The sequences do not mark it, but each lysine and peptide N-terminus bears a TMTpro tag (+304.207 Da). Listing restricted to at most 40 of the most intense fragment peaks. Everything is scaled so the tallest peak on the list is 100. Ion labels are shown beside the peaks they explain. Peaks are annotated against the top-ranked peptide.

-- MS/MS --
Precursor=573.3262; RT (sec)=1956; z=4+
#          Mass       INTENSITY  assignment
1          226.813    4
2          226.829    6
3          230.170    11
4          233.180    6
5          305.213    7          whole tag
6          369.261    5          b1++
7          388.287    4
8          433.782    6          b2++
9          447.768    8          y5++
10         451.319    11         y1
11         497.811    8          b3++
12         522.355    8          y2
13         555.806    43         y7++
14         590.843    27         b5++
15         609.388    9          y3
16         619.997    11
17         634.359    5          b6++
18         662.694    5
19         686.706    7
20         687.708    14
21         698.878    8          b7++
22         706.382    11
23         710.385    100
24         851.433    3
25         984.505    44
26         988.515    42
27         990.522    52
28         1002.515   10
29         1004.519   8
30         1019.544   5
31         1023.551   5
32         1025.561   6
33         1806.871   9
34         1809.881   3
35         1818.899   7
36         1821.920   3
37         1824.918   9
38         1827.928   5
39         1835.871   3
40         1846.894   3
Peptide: KEQADSERESAK, almost certain
Mods: only the fixed ones; Elemental formula: C78[13C]21H167N21[15N]6O33; Calculated monoisotopic mass: 2289.2746 Da; Error: +0.5 ppm; Bonds covered: 9 of 11; Protein's organism: Bdellovibrio bacteriovorus; Measured neutral mass: 2289.276 Da; Order taken from the database: A4-D5, R8-E9

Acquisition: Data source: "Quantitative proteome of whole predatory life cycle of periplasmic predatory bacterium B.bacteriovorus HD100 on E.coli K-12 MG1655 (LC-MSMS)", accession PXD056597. This one is from Bdellovibrio bacteriovorus HD100. The proteins had been digested by trypsin. These spectra were measured on Orbitrap Fusion Lumos.